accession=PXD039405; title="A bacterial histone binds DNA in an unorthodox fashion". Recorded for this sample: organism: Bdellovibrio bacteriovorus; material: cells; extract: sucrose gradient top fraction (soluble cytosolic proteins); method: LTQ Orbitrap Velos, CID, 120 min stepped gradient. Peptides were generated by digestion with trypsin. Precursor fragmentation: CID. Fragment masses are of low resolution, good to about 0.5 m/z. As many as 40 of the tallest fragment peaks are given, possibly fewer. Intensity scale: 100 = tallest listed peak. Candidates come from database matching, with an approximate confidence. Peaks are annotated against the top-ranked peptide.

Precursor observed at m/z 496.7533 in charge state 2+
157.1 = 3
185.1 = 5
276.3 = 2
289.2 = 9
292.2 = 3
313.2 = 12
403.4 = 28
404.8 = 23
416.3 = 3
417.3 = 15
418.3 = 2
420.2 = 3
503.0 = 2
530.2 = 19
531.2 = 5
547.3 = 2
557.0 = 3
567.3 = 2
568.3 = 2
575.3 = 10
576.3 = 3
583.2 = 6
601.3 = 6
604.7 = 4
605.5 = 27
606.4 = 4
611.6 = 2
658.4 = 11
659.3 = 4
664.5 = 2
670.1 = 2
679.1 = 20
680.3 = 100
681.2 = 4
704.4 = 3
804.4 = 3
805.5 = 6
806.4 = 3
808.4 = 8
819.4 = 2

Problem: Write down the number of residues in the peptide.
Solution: 9 amino acid residues.

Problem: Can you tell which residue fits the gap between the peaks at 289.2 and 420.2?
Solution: The interval measures 131.0 and matches methionine (M), residue mass 131.0.

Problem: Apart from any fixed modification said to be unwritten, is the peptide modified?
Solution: Nope.

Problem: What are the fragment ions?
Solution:
m/z 289.2: y3
m/z 420.2: y4
m/z 583.2: y5
m/z 292.2: y5++
m/z 680.3: y6
m/z 808.4: y7
m/z 404.8: y7++
m/z 185.1: b2
m/z 313.2: b3
m/z 704.4: b6
m/z 681.2: y6 13C

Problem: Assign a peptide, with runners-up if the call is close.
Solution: ALQPYMGGR
Conf.: near certain, 99%